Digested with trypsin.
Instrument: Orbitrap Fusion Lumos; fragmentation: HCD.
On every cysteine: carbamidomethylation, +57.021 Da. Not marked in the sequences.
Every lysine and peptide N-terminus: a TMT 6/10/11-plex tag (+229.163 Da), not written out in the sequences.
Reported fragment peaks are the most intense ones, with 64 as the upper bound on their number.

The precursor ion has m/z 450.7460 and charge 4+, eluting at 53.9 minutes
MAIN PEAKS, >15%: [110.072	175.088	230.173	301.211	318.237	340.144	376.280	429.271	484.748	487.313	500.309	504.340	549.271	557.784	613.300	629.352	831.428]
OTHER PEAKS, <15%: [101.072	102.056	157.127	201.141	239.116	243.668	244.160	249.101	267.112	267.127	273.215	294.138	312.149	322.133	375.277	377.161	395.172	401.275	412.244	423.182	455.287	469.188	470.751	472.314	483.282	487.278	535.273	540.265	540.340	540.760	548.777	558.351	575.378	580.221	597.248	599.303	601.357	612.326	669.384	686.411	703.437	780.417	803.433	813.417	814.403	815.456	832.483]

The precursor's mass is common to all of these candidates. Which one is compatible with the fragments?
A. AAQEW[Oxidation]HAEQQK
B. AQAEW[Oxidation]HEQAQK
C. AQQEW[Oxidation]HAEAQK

AQAEW[Oxidation]HEQAQK, labeled B.

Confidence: high, 90%
What each peak is: 376.280: y(1), 504.340: y(2), 575.378: y(3), 703.437: y(4), 832.483: y(5), 301.211: b(1), 429.271: b(2), 500.309: b(3), 629.352: b(4), 831.428: b(5), 484.748: b(6)^2, 549.271: b(7)^2, 613.300: b(8)^2, 487.313: y(2)-NH3, 244.160: y(2)-NH3^2, 558.351: y(3)-NH3, 686.411: y(4)-NH3, 815.456: y(5)-NH3, 412.244: b(2)-NH3, 483.282: b(3)-NH3, 612.326: b(4)-NH3, 813.417: b(5)-H2O, 814.403: b(5)-NH3, 540.265: b(7)-H2O^2, 540.760: b(7)-NH3^2, 273.215: a(1), 401.275: a(2), 472.314: a(3), 601.357: a(4), 803.433: a(5), 239.116: HE-CO internal, 249.101: HE-H2O internal, 267.112: HE internal, 312.149: W[Oxidation]H-CO internal, 340.144: W[Oxidation]H internal, 377.161: HEQ-H2O internal, 395.172: HEQ internal, 469.188: EW[Oxidation]H internal, 597.248: W[Oxidation]HEQ internal, 101.072: imm Q, 102.056: imm E, 110.072: imm H, 230.173: intact tag